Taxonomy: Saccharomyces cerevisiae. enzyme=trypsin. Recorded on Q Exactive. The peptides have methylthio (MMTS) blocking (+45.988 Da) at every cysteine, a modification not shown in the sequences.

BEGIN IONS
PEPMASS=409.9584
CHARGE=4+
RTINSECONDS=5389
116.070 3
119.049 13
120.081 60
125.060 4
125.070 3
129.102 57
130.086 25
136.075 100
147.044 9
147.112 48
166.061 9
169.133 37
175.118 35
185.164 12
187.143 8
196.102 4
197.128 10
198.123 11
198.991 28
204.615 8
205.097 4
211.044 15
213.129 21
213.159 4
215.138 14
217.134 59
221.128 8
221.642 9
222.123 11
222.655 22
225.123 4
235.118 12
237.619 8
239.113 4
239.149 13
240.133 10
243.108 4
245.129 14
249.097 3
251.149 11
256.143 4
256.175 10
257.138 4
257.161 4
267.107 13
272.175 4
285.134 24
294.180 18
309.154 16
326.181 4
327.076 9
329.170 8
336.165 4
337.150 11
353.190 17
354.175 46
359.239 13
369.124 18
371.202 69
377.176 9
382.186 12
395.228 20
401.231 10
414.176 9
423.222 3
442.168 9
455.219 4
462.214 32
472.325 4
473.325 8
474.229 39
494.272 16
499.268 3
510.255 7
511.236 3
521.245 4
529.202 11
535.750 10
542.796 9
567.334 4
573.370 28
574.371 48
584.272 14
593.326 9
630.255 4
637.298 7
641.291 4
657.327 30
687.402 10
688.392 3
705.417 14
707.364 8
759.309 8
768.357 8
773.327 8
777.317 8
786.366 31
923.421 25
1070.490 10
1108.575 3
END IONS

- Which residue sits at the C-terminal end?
  Lysine, written K.

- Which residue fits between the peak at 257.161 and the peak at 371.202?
  Taking the difference yields 114.041, in agreement with asparagine (N), residue mass 114.043.

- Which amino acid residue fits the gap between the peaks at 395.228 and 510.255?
  The difference is 115.027, which corresponds to aspartate (D), residue mass 115.027.

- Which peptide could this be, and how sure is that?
  KQNVPFHEFDTFK [99%]

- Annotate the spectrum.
  371.202 b3, 120.081 b2-18^2, 129.102 y1-18, 147.112 y1, 354.175 b3-17, 462.214 y7^2, 786.366 y6, 657.327 y5, 923.421 y7, 130.086 y1-17, 395.228 y3, 294.180 y2, 353.190 b3-18, 584.272 y9^2, 239.149 b2-18, 382.186 PFH internal, 529.202 HEFD internal, 240.133 b2-17, 535.750 y8^2, 1070.490 y8, 414.176 FHE internal, 773.327 PFHEFD internal, 768.357 y6-18, 329.170 y5^2, 510.255 y4, 257.161 b2

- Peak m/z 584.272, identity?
  The ion y9^2 gives the peak at m/z 584.272; it corresponds to the last 9 residues (PFHEFDTFK), charge 2+.

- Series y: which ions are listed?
  y1, y2, y3, y4, y5, y6, y7, y8 and y9.

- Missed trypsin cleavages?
  Cleavage was missed after K1, for a total of 1.